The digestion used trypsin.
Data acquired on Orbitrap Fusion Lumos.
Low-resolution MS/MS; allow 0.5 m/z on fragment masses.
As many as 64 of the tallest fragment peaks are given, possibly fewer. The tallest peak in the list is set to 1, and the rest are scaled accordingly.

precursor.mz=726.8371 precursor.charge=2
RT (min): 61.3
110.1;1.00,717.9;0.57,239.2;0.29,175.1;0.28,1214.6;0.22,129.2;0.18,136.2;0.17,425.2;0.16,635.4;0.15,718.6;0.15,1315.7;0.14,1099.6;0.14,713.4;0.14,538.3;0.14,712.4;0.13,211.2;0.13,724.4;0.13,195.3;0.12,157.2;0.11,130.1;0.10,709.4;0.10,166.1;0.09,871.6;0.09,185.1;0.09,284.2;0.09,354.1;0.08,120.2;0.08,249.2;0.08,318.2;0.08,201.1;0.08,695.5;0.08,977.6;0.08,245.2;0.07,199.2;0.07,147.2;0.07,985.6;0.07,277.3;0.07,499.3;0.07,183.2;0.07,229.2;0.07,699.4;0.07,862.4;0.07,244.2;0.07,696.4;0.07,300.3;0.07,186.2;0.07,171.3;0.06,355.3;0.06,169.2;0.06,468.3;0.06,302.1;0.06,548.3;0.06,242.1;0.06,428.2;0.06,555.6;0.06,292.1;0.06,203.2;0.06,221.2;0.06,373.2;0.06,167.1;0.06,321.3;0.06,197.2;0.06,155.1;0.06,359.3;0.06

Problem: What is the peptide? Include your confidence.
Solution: HTDNNFWLSYR
Certainty: firm, 99%

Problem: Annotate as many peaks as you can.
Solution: y1 = 175.1, y3 = 425.2, y4 = 538.3, y5 = 724.4, y6 = 871.6, y7 = 985.6, y8 = 1099.6, y9 = 1214.6, y10 = 1315.7, b2 = 239.2, b3 = 354.1, b4 = 468.3, y1-H2O = 157.2, y2-NH3 = 321.3, b2-H2O = 221.2, b6-NH3 = 712.4, a2 = 211.2, p-H2O^2+ = 717.9, imm(F) = 120.2, imm(Y) = 136.2